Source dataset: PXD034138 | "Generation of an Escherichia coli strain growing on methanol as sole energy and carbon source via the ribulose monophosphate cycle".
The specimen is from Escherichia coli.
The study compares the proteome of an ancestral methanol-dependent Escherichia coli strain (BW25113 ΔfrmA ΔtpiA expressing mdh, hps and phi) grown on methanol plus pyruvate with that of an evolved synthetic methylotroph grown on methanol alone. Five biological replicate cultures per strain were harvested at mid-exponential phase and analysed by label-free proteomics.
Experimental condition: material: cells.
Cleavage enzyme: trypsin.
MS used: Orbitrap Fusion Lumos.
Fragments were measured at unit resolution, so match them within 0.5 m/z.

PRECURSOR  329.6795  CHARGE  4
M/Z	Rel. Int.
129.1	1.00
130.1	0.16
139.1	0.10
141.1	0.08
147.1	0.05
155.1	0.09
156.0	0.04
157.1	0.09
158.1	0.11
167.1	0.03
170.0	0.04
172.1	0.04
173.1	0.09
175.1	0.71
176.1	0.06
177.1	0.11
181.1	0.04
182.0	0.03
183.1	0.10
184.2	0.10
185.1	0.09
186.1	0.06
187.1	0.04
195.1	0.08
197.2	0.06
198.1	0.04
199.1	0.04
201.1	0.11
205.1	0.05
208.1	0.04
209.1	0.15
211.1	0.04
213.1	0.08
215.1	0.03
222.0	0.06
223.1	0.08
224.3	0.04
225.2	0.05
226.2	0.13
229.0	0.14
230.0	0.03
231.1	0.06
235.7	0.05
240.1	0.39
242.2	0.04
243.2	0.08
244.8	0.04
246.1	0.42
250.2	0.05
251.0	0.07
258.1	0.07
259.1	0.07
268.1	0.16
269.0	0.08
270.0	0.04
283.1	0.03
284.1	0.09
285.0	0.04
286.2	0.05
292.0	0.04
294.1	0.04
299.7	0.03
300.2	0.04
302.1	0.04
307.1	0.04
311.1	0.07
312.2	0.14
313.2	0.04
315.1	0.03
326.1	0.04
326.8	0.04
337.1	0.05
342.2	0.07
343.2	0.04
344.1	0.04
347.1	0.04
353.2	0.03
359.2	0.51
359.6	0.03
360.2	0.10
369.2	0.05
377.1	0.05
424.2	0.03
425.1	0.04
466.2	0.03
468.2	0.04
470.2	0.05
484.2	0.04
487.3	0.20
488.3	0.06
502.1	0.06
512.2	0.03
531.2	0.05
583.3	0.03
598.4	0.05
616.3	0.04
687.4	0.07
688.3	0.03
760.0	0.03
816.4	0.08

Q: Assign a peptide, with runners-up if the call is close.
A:
1. GANKEEAEKLAR, 0.99

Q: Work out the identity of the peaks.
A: y1 at 175.1, y2 at 246.1, y3 at 359.2, y4 at 487.3, y5 at 616.3, y6 at 687.4, y7 at 816.4, b2 at 129.1, b3 at 243.2, y1-H2O at 157.1, y1-NH3 at 158.1, y5-H2O at 598.4, a3 at 215.1, y4 iso1 at 488.3, y6 iso1 at 688.3

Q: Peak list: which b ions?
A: b2 and b3.